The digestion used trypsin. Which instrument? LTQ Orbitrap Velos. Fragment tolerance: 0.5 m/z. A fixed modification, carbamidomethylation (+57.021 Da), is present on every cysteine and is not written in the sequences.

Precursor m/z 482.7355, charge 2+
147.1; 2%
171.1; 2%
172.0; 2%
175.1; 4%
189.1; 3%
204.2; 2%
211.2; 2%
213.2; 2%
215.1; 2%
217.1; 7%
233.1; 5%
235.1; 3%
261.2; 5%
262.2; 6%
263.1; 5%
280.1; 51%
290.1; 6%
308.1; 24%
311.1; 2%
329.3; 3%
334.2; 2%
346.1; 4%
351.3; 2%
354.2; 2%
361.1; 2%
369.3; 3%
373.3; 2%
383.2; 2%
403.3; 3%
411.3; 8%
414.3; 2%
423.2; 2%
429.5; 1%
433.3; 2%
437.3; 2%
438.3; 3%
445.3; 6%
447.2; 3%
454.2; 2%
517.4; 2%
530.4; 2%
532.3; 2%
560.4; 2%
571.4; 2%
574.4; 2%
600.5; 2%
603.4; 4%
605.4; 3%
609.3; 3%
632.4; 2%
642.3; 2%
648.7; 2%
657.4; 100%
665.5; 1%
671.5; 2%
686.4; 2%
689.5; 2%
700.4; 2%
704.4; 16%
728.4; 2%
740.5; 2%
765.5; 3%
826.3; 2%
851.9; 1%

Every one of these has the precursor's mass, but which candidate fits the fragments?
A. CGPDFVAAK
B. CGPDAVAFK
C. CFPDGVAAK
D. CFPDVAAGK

Candidate D: CFPDVAAGK. Matched b and y ions by option: 1 for A, 4 for B, 6 for C and 8 for D.

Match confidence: firm, 99%
Fragment matches: 204.2 y2+; 280.1 a2+; 290.1 b2-H2O+; 308.1 b2+; 346.1 y4+; 445.3 y5+; 560.4 y6+; 657.4 y7+